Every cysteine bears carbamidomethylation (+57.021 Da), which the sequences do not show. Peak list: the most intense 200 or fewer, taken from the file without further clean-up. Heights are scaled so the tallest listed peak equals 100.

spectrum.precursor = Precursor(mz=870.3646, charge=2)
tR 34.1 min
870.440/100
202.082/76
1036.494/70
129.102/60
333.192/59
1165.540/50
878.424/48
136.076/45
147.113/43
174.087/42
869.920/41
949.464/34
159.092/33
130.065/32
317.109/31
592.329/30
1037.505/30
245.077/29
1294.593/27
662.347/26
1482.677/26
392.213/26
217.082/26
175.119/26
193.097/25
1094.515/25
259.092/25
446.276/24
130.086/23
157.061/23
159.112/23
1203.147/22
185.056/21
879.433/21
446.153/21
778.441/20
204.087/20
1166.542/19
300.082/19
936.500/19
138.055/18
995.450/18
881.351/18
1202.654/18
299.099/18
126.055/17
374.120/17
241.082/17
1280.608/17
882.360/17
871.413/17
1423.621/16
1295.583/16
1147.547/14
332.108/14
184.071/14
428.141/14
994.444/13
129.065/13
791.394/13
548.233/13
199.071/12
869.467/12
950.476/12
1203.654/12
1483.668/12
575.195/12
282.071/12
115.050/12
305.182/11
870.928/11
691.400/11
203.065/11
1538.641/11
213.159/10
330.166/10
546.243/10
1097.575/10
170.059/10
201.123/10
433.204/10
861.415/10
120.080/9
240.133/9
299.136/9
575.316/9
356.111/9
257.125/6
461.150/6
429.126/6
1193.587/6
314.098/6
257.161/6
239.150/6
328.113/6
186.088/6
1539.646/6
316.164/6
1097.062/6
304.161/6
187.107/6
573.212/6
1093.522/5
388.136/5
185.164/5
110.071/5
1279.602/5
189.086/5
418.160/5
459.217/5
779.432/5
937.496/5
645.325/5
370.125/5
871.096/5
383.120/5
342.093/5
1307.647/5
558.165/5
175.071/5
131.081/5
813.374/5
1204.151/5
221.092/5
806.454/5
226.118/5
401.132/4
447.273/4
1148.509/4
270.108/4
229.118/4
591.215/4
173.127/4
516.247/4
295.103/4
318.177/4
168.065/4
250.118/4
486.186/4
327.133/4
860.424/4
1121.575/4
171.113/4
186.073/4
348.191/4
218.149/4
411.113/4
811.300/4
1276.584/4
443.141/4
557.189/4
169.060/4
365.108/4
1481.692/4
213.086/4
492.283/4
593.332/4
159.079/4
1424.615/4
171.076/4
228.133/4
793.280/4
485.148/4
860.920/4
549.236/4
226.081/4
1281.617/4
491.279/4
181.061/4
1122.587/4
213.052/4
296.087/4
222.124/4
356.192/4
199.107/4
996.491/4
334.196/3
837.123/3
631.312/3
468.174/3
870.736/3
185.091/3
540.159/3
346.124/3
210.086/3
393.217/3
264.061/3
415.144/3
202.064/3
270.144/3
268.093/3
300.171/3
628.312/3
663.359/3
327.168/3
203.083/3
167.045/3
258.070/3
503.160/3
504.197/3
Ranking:
* NSDEEESASESELWK [secure, 99%]
Mods: none | Precursor neutral mass: 1738.715 Da
Assignments: [(147.113, "y1+ +K"), (333.192, "y2+ +W"), (446.276, "y3+ +L"), (575.316, "y4+ +E"), (662.347, "y5+ +S"), (791.394, "y6+ +E"), (878.424, "y7+ +S"), (949.464, "y8+ +A"), (1036.494, "y9+ +S"), (1165.540, "y10+ +E"), (1423.621, "y12+ +EE"), (1538.641, "y13+ +D"), (202.082, "b2+ +NS"), (317.109, "b3+ +D"), (446.153, "b4+ +E"), (575.195, "b5+ +E"), (129.102, "y1-H2O+"), (130.086, "y1-NH3+"), (316.164, "y2-NH3+"), (645.325, "y5-NH3+"), (1148.509, "y10-NH3+"), (184.071, "b2-H2O+"), (185.056, "b2-NH3+"), (299.099, "b3-H2O+"), (300.082, "b3-NH3+"), (428.141, "b4-H2O+"), (429.126, "b4-NH3+"), (557.189, "b5-H2O+"), (558.165, "b5-NH3+"), (174.087, "a2+"), (175.071, "internal-SD-CO"), (189.086, "internal-ES-CO"), (199.071, "internal-ES-H2O"), (203.065, "internal-SD"), (217.082, "internal-ES"), (241.082, "internal-EE-H2O"), (245.077, "internal-DE"), (259.092, "internal-EE"), (300.171, "internal-LW"), (314.098, "internal-SDE-H2O"), (328.113, "internal-EES-H2O"), (330.166, "internal-SEL"), (332.108, "internal-SDE"), (346.124, "internal-EES"), (356.111, "internal-DEE-H2O"), (370.125, "internal-EEE-H2O"), (374.120, "internal-DEE"), (388.136, "internal-EEE"), (461.150, "internal-SDEE"), (503.160, "internal-DEEE"), (516.247, "internal-SELW"), (159.092, "immonium W"), (203.083, "b2+ isotope"), (334.196, "y2+ isotope"), (879.433, "y7+ isotope"), (950.476, "y8+ isotope"), (1037.505, "y9+ isotope"), (1166.542, "y10+ isotope"), (1424.615, "y12+ isotope"), (1539.646, "y13+ isotope")]

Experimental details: This one is from Homo sapiens. Recorded for this sample: strain: HEK293T; material: cells; genotype: overexpression of Flag-CaMKK2; treatment: pull-down with bait Flag-CaMKK2; extract: anti-Flag immunoprecipitate. The sample was digested using trypsin. Instrument and fragmentation method: Q Exactive, HCD.